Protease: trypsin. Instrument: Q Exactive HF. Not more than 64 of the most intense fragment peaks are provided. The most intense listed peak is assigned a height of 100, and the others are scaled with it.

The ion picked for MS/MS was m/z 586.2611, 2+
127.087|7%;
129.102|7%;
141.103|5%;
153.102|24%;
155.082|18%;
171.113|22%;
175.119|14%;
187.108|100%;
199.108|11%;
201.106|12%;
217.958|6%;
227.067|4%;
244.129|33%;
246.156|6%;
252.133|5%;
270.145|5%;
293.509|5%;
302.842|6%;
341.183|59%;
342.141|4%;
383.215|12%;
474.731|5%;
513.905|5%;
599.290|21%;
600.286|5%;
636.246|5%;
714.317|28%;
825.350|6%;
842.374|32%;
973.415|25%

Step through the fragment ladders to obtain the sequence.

Charge 2+ and m/z 586.2611 put the neutral mass of the precursor at 1170.508 Da.

Here is the y series, read from the C-terminus and starting from water plus a proton (19.018):
y1 175.119: +156.101 = R
y2 246.156: +71.037 = A
y3 383.215: +137.059 = H
y5 599.290: +216.075 = a gap, perhaps C + L/I, or D + T, or E + S
y6 714.317: +115.027 = D
y7 842.374: +128.057 = Q
y8 973.415: +131.041 = M
Interval from the last y ion to the full peptide (MH+): 198.10 = a gap, perhaps P + T

These steps get as far as <gap 198.10>MQD<gap 216.075>HAR, leaving the gaps open.

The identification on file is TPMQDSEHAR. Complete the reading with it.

The gap of 198.10 is TP, calculated 198.100.
The gap of 216.075 is SE, calculated 216.075.
Peptide mass: 1170.509 Da (calculated).

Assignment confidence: confident
Peaks accounted for: 171.113 [a2]; 175.119 [y1]; 199.108 [b2]; 246.156 [y2]; 383.215 [y3]; 599.290 [y5]; 714.317 [y6]; 825.350 [y7-NH3]; 842.374 [y7]; 973.415 [y8]